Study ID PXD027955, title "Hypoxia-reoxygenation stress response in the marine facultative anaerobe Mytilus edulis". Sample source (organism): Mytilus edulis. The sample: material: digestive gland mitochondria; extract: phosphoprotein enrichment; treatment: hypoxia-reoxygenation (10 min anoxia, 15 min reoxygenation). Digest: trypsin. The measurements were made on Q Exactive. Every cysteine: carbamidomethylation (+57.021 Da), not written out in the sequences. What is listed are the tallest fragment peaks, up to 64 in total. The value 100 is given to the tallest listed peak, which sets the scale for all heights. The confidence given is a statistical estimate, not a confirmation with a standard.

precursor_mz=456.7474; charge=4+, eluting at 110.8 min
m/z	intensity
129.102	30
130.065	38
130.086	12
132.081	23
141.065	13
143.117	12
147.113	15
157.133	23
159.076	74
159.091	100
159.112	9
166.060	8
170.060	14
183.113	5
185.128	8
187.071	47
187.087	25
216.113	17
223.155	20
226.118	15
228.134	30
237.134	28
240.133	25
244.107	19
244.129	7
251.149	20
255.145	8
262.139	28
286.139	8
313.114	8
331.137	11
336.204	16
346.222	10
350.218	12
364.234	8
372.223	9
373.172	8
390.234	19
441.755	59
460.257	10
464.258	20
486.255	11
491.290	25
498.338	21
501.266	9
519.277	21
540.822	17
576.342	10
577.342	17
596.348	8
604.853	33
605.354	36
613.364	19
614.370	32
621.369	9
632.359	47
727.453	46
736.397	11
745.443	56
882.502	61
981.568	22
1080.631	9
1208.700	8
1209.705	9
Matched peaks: 129.10 = y1-H2O, 130.09 = y1-NH3, 147.11 = y1, 159.08 = a2, 159.09 = imm W, 187.07 = b2, 216.11 = internal-GW-CO, 223.16 = internal-HI-CO, 228.13 = internal-GAV, 237.13 = internal-VH, 244.11 = internal-GW, 244.13 = y2-H2O, 251.15 = internal-HI, 262.14 = y2, 286.14 = b3, 331.14 = internal-SGW, 336.20 = internal-VVH, 350.22 = internal-VHI, 364.23 = internal-HII, 372.22 = y3-H2O, 373.17 = b4, 390.23 = y3, 441.76 = y7++, 486.26 = internal-IEKD, 491.29 = y8++, 501.27 = y4-H2O, 519.28 = y4, 540.82 = y9++, 576.34 = y10++, 604.85 = y11++, 605.35 = y11++ iso1, 632.36 = y5, 745.44 = y6, 882.50 = y7, 981.57 = y8, 1080.63 = y9, 1208.70 = y11, 1209.71 = y11 iso1
Plausible peptides:
1. DAVSGWGAVVHIIEKDK - 0.99
Mods: none | Chemical formula: C82H130N22O25 | Theoretical neutral mass: 1822.9577 Da | Intensity explained: 69% | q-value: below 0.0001 | Organism: Mytilus edulis | Observed mass: 1822.960 Da